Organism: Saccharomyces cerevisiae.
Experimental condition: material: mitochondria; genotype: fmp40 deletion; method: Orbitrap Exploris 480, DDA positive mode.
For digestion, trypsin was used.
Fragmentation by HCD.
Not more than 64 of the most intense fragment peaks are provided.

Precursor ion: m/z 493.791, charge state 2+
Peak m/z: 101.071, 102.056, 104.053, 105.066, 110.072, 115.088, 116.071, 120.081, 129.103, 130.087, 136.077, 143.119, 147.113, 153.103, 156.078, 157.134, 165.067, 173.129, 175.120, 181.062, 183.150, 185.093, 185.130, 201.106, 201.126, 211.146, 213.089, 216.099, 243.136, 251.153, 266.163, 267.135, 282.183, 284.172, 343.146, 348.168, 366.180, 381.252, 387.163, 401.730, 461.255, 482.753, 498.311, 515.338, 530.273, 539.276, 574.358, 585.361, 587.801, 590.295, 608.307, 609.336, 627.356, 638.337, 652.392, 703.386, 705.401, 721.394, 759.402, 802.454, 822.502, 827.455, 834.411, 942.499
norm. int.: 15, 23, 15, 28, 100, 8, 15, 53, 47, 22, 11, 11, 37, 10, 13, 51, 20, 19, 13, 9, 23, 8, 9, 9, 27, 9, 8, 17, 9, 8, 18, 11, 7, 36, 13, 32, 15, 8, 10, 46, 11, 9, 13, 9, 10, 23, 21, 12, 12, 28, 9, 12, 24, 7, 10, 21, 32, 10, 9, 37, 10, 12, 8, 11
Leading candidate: ALPMNLSIK
Assignment confidence: firm
Molecular formula: C44H79N11O12S
Share of listed intensity explained: 28%
Bonds covered: 4 of 8
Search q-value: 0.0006
Protein's organism: Saccharomyces cerevisiae
Order taken from the database: A1-L2, N5-I8
Explained peaks: immonium M (104.053), y(1)-H2O+ (129.103), y(1)-NH3+ (130.087), y(1)+ (147.113), a(2)+ (157.134), b(2)+ (185.130), b(3)+ (282.183), int(PMN) (343.146), y(7)++ (401.730), y(5)+ (574.358), y(6)+ (705.401), y(7)+ (802.454)
Another precursor seems to contribute: EVHLELMKDPISQDSLETIHK (5+, m/z 493.26): y(2)+ (284.172), b(3)+ (366.180), b(5)+ (608.307), b(6)+ (721.394), y(8)+ (942.499)